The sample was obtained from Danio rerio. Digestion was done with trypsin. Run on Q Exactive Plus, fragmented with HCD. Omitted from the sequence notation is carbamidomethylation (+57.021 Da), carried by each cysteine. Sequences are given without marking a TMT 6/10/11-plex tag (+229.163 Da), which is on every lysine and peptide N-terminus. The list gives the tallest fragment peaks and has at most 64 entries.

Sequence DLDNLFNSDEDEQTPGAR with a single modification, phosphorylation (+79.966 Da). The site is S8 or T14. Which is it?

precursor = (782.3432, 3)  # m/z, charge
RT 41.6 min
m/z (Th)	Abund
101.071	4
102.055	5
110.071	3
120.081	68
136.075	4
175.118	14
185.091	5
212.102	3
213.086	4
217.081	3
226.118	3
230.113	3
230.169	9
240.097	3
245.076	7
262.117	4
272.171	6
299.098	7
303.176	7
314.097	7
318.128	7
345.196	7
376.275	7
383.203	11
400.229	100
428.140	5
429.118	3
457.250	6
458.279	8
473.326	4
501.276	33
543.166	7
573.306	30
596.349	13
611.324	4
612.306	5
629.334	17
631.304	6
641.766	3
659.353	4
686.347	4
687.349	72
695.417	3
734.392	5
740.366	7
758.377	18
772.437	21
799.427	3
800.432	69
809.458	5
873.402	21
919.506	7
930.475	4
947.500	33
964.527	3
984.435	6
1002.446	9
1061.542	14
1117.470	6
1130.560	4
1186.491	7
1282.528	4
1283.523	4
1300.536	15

A fit to y5 at 501.276, y7 at 758.377 and y8 at 873.402 is obtained with S8 and not with T14. The modified site is S8, giving DLDNLFNS[+79.9663]DEDEQTPGAR.

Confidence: 0.99
Peaks accounted for: 101.071 = imm. Q | 102.055 = imm. E | 120.081 = imm. F | 175.118 = y1 | 212.102 = int(QT-H2O) | 217.081 = int(DE-CO) | 226.118 = int(PGA) | 230.113 = int(QT) | 230.169 = tag ion | 245.076 = int(DE) | 262.117 = int(FN) | 303.176 = y3 | 345.196 = b1 | 383.203 = y4-NH3 | 400.229 = y4 | 429.118 = int(FNS[+79.9663]) | 458.279 = b2 | 501.276 = y5 | 573.306 = b3 | 611.324 = y6-H2O | 612.306 = y6-NH3 | 629.334 = y6 | 659.353 = a4 | 687.349 = b4 | 740.366 = y7-H2O | 758.377 = y7 | 772.437 = a5 | 800.432 = b5 | 873.402 = y8 | 919.506 = a6 | 930.475 = b6-NH3 | 947.500 = b6 | 984.435 = y9-H2O | 1002.446 = y9 | 1061.542 = b7 | 1117.470 = y10 | 1130.560 = b8-H3PO4 | 1186.491 = y11-H3PO4 | 1300.536 = y12-H3PO4